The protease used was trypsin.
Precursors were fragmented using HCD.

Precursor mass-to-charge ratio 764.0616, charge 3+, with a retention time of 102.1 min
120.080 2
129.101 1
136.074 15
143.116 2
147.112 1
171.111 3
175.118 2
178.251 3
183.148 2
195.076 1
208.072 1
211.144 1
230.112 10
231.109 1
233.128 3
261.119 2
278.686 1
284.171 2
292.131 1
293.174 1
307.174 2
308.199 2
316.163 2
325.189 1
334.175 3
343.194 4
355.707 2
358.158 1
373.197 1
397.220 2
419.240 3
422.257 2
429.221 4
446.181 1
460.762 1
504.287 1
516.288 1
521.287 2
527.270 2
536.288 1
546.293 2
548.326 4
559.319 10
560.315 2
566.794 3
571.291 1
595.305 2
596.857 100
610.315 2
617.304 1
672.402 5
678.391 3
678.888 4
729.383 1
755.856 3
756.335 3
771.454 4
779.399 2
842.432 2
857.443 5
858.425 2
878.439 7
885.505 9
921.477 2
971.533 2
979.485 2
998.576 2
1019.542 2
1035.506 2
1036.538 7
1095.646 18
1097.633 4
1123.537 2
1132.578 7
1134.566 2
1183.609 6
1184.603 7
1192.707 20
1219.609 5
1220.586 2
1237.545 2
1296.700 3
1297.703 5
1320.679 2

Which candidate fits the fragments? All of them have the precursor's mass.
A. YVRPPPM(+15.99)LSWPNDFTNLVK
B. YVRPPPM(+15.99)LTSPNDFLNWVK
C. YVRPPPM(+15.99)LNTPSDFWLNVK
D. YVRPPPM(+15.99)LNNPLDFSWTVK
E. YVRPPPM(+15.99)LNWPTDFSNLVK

Option B, YVRPPPM(+15.99)LTSPNDFLNWVK. b and y ion matches: 8 for A, 16 for B, 9 for C, 8 for D and 8 for E.

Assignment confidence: 99%
Fragment matches:
m/z 136.07: imm Y
m/z 1132.58: y9
m/z 1219.61: y10
m/z 857.44: b7
m/z 429.22: b7^2
m/z 419.24: b3
m/z 566.79: y9^2
m/z 307.17: b5^2
m/z 921.48: y7
m/z 355.71: b6^2
m/z 1320.68: y11
m/z 1035.51: y8
m/z 546.29: y4
m/z 120.08: imm F
m/z 610.32: y10^2
m/z 129.10: y1-H2O
m/z 536.29: b9^2
m/z 571.29: b10-NH3^2
m/z 516.29: b4
m/z 147.11: y1